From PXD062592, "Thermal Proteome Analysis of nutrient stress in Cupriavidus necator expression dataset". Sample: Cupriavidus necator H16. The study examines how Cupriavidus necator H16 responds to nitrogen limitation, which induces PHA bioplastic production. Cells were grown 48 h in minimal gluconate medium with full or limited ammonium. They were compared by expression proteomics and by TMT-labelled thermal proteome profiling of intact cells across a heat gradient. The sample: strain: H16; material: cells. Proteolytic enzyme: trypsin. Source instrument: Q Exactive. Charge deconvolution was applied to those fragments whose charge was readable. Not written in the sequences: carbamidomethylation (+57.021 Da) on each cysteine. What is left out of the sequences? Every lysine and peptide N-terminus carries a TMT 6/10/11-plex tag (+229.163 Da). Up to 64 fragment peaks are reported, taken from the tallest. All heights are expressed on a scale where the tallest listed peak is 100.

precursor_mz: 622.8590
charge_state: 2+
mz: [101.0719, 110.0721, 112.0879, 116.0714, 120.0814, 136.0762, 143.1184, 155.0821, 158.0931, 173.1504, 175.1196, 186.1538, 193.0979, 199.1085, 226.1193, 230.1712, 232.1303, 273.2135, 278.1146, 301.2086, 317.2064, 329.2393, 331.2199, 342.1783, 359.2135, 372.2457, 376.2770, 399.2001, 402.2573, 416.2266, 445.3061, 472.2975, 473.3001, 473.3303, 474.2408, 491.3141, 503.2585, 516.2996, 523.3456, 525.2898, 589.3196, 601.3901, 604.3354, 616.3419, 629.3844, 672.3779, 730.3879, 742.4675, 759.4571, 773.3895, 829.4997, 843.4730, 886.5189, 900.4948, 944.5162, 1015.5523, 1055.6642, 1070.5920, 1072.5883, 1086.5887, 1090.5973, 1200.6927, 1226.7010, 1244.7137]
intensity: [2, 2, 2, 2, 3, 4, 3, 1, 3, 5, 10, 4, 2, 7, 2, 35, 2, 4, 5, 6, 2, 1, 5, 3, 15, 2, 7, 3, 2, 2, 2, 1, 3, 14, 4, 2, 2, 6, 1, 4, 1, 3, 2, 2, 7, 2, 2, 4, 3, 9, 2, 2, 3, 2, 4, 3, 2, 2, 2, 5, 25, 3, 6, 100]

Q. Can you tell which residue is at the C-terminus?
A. R, that is, arginine.

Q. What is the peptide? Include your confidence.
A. ATNIISGPSR
Match confidence: very strong

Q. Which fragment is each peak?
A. 175.1196 (y1 +R), 416.2266 (y4 +GPS), 503.2585 (y5 +S), 616.3419 (y6 +I), 843.4730 (y8 +NI), 944.5162 (y9 +T), 301.2086 (b1 +A), 402.2573 (b2 +T), 516.2996 (b3 +N), 629.3844 (b4 +I), 742.4675 (b5 +I), 829.4997 (b6 +S), 886.5189 (b7 +G), 158.0931 (y1-NH3), 342.1783 (y3-NH3), 399.2001 (y4-NH3), 273.2135 (a1), 601.3901 (a4), 1244.7137 (prec), 112.0879 (immonium R-NH3), 230.1712 (tag ion)

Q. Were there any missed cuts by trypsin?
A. None present.